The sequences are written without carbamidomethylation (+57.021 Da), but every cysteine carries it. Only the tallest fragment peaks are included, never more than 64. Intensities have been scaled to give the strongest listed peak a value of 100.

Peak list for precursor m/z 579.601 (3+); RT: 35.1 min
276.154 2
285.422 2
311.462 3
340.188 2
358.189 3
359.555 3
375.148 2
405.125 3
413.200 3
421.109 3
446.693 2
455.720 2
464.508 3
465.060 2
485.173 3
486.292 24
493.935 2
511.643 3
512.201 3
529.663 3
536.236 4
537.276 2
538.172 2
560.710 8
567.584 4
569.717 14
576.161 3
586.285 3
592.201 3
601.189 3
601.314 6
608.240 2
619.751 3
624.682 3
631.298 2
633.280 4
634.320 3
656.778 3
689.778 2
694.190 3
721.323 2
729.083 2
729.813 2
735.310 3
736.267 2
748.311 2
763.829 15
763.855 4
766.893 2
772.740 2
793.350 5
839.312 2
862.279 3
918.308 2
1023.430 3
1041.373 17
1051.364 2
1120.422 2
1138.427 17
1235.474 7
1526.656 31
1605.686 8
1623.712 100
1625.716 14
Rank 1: IPSDRDYSSDDPLEK, probability 0.90
Bonds covered: 6 of 14 | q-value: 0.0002 | Source protein: Complement C3-like (LOC109052108, A0A9Q9YH83) | Position in protein: 90-104 | Measured neutral mass: 1735.781 Da
Fragment matches: 276.154: y2 | 340.188: int(PLE) | 405.125: int(SSDD) | 413.200: b4 | 486.292: y4 | 601.314: y5 | 763.829: y13(2+) | 1526.656: y13 | 1605.686: y14-H2O | 1623.712: y14

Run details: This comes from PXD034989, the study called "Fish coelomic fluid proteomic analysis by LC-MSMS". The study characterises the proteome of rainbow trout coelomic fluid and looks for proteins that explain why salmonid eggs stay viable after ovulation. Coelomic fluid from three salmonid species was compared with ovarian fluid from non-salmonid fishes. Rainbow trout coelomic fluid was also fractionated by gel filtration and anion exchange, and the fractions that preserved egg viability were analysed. Enzyme: trypsin. What were the spectra measured on? timsTOF Pro.